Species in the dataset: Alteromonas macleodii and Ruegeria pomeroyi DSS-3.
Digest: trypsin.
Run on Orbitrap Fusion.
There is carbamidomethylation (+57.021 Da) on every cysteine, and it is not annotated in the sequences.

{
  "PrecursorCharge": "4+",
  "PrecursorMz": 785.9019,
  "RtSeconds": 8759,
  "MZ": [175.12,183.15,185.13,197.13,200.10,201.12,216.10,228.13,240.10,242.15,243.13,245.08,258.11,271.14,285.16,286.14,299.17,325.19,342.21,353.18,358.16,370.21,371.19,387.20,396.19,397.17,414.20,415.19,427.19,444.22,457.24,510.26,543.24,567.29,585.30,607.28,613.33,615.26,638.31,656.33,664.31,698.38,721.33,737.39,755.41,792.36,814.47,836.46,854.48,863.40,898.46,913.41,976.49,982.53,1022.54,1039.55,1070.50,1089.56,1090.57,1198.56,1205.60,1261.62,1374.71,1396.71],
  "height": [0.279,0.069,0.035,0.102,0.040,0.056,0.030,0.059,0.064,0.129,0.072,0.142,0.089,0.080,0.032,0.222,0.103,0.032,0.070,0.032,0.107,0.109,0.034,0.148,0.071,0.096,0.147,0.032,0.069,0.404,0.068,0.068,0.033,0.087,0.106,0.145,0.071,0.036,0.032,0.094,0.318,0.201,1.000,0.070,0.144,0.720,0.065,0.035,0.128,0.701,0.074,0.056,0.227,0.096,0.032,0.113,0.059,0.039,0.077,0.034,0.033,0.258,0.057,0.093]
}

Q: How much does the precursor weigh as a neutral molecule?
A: Applying (m/z − 1.00728) × 4 yields 3139.578 Da.

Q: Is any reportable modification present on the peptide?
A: No modification to report.

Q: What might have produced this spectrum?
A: AAVGASQIGVQGIDELEQIGDLLAAGGYGPDR
Probability correct: 99%

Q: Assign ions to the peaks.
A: 175.12 [y1], 387.20 [y3], 444.22 [y4], 607.28 [y5], 664.31 [y6], 721.33 [y7], 792.36 [y8], 863.40 [y9], 976.49 [y10], 1089.56 [y11], 1261.62 [y13], 1374.71 [y14], 242.15 [b3], 299.17 [b4], 370.21 [b5], 457.24 [b6], 585.30 [b7], 698.38 [b8], 755.41 [b9], 854.48 [b10], 982.53 [b11], 1039.55 [b12], 1396.71 [b15], 427.19 [y4-NH3], 567.29 [b7-H2O], 737.39 [b9-H2O], 836.46 [b10-H2O], 342.21 [a5], 185.13 [LA internal], 200.10 [AAG internal], 216.10 [SQ internal], 228.13 [VQ internal], 240.10 [EQ-H2O internal], 243.13 [EL internal], 245.08 [DE internal], 258.11 [EQ internal], 285.16 [GVQ internal], 286.14 [GID internal], 353.18 [LEQ-H2O internal], 358.16 [IDE internal], 371.19 [LEQ internal], 414.20 [QGID internal]

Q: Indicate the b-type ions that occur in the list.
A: b3, b4, b5, b6, b7, b8, b9, b10, b11, b12 and b15.